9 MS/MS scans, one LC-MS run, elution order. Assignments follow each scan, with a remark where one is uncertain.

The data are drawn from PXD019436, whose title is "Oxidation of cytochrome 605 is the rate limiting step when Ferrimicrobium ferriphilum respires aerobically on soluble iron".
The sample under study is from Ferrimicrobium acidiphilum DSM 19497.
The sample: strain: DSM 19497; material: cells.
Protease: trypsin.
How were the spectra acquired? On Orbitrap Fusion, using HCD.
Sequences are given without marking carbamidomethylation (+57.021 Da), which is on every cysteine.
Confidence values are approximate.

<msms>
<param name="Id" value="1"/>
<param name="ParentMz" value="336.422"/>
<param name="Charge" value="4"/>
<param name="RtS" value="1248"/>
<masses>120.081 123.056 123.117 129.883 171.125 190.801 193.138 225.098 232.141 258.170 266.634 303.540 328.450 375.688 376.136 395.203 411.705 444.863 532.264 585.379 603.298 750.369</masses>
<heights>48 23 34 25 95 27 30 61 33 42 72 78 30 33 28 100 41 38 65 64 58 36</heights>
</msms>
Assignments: 232.14 [y2 +GR] | 395.20 [y3 +Y] | 532.26 [y4 +H] | 266.63 [y4^2] | 603.30 [y5 +A] | 750.37 [y6 +F] | 375.69 [y6^2] | 225.10 [internal-SH] | 120.08 [immonium F]
Match: SPSHLAFAHYGR - 0.90
Molecular formula: C61H87N19O16 | Monoisotopic mass: 1341.6578 Da | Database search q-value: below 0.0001 | From protein: Hydroxyacylglutathione hydrolase (gloB1, A0A0D8FVL8) | Organism: Ferrimicrobium acidiphilum

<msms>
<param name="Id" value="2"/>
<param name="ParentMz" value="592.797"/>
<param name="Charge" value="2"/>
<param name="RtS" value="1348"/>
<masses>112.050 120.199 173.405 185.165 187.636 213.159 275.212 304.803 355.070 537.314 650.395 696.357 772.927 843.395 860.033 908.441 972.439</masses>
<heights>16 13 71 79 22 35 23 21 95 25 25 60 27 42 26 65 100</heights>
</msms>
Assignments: 696.36 [y6] | 843.40 [y7 +M[Oxidation]] | 972.44 [y8 +E] | 213.16 [b2 +VL] | 908.44 [y8-CH4SO] | 185.17 [a2]
Match: VLEM[Oxidation]SVEYAK - 0.90
Molecular formula: C52H85N11O18S | Monoisotopic mass: 1183.5795 Da | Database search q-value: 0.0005 | From protein: Acyl-CoA dehydrogenase (acdA1, A0A0D8FY89) | Organism: Ferrimicrobium acidiphilum

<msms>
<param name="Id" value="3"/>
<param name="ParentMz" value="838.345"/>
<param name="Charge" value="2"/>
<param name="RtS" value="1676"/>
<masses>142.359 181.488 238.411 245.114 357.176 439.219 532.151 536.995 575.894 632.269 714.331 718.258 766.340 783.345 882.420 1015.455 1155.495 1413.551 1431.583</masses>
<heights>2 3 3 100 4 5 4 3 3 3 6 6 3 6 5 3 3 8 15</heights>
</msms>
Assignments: 245.11 [y2 +PE] | 357.18 [b3 +QEV] | 714.33 [b6 +VEE] | 1015.46 [b9 +SVD] | 1431.58 [b13] | 439.22 [b4-NH3] | 783.35 [b7-H2O] | 882.42 [b8-H2O] | 1413.55 [b13-H2O]
Match: QEVVEESVDGDDEPE - 0.90
Molecular formula: C67H102N16O34 | Monoisotopic mass: 1674.6744 Da | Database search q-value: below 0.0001 | From protein: DNA-directed RNA polymerase subunit omega (rpoZ, A0A0D8FST9) | Organism: Ferrimicrobium acidiphilum

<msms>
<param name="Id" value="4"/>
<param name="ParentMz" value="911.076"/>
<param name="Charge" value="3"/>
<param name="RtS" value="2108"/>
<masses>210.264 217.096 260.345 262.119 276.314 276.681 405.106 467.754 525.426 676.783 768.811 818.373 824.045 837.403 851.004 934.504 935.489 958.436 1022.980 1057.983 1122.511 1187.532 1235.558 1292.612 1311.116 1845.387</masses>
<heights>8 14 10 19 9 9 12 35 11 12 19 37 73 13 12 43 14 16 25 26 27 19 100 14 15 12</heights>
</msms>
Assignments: 934.50 [y8] | 467.75 [y8^2] | 1292.61 [y12] | 1057.98 [y20^2] | 1122.51 [y21^2 +E] | 1235.56 [y23^2 +PE] | 824.05 [y23^3] | 262.12 [b2 +FN]
Match: FNPEEAEAVAHEDGDGEPTVSEVFR - 0.60

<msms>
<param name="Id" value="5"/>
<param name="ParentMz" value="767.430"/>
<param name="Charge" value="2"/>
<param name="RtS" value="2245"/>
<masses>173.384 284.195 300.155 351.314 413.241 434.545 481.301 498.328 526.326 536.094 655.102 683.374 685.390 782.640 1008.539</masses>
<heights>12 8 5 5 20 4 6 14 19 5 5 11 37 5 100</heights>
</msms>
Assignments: 1008.54 [y9] | 413.24 [b4] | 526.33 [b5 +L] | 498.33 [a5] | 284.20 [internal-ALV] | 300.16 [internal-IDA]
Match: IIDALVTLAQEKGY - 0.60

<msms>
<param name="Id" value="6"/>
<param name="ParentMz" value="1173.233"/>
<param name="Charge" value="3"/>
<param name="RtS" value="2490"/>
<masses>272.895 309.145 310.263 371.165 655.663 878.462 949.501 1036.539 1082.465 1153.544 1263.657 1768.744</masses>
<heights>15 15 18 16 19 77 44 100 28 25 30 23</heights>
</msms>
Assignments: 878.46 [y8] | 949.50 [y9 +A] | 1036.54 [y10 +S] | 1263.66 [y12 +NL] | 1153.54 [b11]
Match: YFSNANSLNAALQSGQVNM[Oxidation]IDNLSAPSDATLFK - 0.60

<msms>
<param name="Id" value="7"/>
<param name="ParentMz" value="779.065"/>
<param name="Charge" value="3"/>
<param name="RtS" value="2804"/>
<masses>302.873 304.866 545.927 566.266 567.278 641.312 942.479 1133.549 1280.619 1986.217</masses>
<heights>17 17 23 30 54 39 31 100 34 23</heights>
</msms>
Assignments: 1133.55 [y9] | 567.28 [y9^2] | 1280.62 [y10 +F]
Match: LGQIISSGEGIFPEELVDEFR - 0.60

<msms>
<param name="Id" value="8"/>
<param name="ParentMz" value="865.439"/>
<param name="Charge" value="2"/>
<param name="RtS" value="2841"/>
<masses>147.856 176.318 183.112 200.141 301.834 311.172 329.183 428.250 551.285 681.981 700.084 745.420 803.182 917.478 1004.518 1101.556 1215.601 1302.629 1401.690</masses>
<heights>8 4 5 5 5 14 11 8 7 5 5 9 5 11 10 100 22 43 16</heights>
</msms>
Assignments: 745.42 [y6] | 917.48 [y8 +GD] | 1004.52 [y9 +S] | 1101.56 [y10 +P] | 551.29 [y10^2] | 1215.60 [y11 +N] | 1302.63 [y12 +S] | 1401.69 [y13 +V] | 329.18 [b3 +VTQ] | 428.25 [b4 +V] | 183.11 [b2-H2O] | 311.17 [b3-H2O]
Match: VTQVSNPSGDLQESIR - 0.90
Molecular formula: C71H120N22O28 | Monoisotopic mass: 1728.8642 Da | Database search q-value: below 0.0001 | From protein: Cell shape-determining protein MreC (mreC, A0A0D8FXX3) | Organism: Ferrimicrobium acidiphilum

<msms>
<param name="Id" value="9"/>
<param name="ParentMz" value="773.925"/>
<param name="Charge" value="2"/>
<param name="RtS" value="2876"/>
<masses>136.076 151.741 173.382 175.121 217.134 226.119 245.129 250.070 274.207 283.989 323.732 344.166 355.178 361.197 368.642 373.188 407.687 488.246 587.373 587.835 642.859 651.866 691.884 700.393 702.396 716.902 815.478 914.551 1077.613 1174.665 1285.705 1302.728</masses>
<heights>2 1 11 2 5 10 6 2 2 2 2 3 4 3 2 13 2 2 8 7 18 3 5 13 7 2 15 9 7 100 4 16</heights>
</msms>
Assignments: 175.12 [y1 +R] | 361.20 [y2 +W] | 587.37 [y4 +IL] | 702.40 [y5 +D] | 815.48 [y6 +L] | 914.55 [y7 +V] | 1077.61 [y8 +Y] | 1174.67 [y9 +P] | 587.84 [y9^2] | 1302.73 [y10 +Q] | 651.87 [y10^2] | 700.39 [y11^2 +P] | 245.13 [b2 +FP] | 373.19 [b3 +Q] | 1285.71 [y10-NH3] | 642.86 [y10-H2O^2] | 691.88 [y11-NH3^2] | 355.18 [b3-H2O] | 217.13 [a2] | 226.12 [internal-PQ] | 136.08 [immonium Y]
Match: FPQPYVLDILWR - 0.99
Molecular formula: C77H111N17O17 | Monoisotopic mass: 1545.8344 Da | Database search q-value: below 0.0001 | From protein: Spermatogenesis-associated protein 20-like TRX domain-containing protein (FEAC_24480, A0A0D8FU97) | Organism: Ferrimicrobium acidiphilum